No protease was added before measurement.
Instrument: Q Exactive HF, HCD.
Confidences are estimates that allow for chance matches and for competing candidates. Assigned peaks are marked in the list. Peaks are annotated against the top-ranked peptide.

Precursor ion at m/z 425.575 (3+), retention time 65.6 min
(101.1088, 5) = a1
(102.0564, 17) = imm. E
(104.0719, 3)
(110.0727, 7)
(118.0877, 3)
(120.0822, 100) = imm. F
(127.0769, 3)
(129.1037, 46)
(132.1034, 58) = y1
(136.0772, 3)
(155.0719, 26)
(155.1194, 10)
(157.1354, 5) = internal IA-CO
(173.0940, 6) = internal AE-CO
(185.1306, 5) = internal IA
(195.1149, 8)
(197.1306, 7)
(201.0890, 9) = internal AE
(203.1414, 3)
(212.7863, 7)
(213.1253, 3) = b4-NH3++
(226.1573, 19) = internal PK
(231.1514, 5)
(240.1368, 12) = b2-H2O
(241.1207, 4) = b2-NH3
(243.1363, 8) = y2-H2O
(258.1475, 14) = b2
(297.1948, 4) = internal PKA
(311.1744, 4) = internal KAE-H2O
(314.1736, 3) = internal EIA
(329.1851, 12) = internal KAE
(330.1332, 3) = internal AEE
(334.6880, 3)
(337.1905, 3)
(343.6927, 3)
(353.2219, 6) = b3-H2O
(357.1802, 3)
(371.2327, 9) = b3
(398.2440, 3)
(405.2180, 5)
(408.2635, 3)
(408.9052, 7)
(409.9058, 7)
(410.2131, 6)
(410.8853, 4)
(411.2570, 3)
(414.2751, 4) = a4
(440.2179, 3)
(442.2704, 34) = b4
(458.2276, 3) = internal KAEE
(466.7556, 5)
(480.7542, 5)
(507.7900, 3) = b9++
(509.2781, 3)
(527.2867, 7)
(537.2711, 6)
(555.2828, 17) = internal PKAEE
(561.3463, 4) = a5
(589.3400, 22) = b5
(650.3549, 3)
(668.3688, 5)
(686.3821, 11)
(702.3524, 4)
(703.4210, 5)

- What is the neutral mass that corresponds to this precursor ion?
  Applying (m/z − 1.00728) × 3 yields 1273.703 Da.

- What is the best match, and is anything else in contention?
  KEIAFPKAEEL, 0.99

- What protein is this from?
  STAM-binding protein (STAMBP, O95630), residues 96 to 106.